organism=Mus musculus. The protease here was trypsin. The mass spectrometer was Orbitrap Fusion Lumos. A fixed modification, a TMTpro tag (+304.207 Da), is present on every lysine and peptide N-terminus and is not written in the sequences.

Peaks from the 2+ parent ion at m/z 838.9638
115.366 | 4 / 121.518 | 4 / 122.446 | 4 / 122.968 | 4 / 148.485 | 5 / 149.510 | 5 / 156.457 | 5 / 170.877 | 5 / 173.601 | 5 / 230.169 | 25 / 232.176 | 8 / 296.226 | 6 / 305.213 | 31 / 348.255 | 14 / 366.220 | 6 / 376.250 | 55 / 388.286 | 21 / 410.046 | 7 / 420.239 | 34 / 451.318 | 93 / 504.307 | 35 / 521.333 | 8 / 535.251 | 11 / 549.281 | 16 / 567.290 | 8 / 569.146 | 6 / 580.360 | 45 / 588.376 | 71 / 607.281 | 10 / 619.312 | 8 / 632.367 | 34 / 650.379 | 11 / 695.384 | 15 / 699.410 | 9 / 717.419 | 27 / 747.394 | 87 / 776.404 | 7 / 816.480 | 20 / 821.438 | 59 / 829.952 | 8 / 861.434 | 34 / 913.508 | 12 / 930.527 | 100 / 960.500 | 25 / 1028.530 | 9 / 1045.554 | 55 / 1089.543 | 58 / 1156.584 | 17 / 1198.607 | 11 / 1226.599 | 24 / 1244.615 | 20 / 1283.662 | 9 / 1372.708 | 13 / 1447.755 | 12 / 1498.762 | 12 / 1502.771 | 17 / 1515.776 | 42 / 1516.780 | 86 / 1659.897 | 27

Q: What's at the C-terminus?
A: K, that is, lysine.

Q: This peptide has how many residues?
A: Peptide length = 9 residues.

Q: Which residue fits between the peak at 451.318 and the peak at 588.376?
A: Taking the difference yields 137.058, in agreement with histidine (H), residue mass 137.059.

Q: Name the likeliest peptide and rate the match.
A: AQQN[Deamidated]NVEHK, 99%

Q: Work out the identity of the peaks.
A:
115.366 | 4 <?> / 121.518 | 4 <?> / 122.446 | 4 <?> / 122.968 | 4 <?> / 148.485 | 5 <?> / 149.510 | 5 <?> / 156.457 | 5 <?> / 170.877 | 5 <?> / 173.601 | 5 <?> / 230.169 | 25 <?> / 232.176 | 8 <?> / 296.226 | 6 <?> / 305.213 | 31 <tag ion> / 348.255 | 14 <a1> / 366.220 | 6 <?> / 376.250 | 55 <b1> / 388.286 | 21 <?> / 410.046 | 7 <?> / 420.239 | 34 <?> / 451.318 | 93 <y1> / 504.307 | 35 <b2> / 521.333 | 8 <?> / 535.251 | 11 <?> / 549.281 | 16 <?> / 567.290 | 8 <?> / 569.146 | 6 <?> / 580.360 | 45 <?> / 588.376 | 71 <y2> / 607.281 | 10 <?> / 619.312 | 8 <?> / 632.367 | 34 <b3> / 650.379 | 11 <?> / 695.384 | 15 <?> / 699.410 | 9 <y3-H2O> / 717.419 | 27 <y3> / 747.394 | 87 <b4> / 776.404 | 7 <?> / 816.480 | 20 <y4> / 821.438 | 59 <?> / 829.952 | 8 <parent-H2O++> / 861.434 | 34 <b5> / 913.508 | 12 <y5-NH3> / 930.527 | 100 <y5> / 960.500 | 25 <b6> / 1028.530 | 9 <y6-NH3> / 1045.554 | 55 <y6> / 1089.543 | 58 <b7> / 1156.584 | 17 <y7-NH3> / 1198.607 | 11 <a8> / 1226.599 | 24 <b8> / 1244.615 | 20 <?> / 1283.662 | 9 <y8-H2O> / 1372.708 | 13 <?> / 1447.755 | 12 <?> / 1498.762 | 12 <?> / 1502.771 | 17 <?> / 1515.776 | 42 <?> / 1516.780 | 86 <?> / 1659.897 | 27 <?>

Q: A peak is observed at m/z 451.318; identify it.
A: The ion y1 accounts for m/z 451.318: the last residue (K), charge 1+.

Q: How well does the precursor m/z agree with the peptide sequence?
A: The calculated m/z is 838.9642, so the error is -0.5 ppm.

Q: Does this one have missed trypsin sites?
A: The peptide contains none.

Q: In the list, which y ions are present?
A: y1, y2, y3, y4, y5 and y6.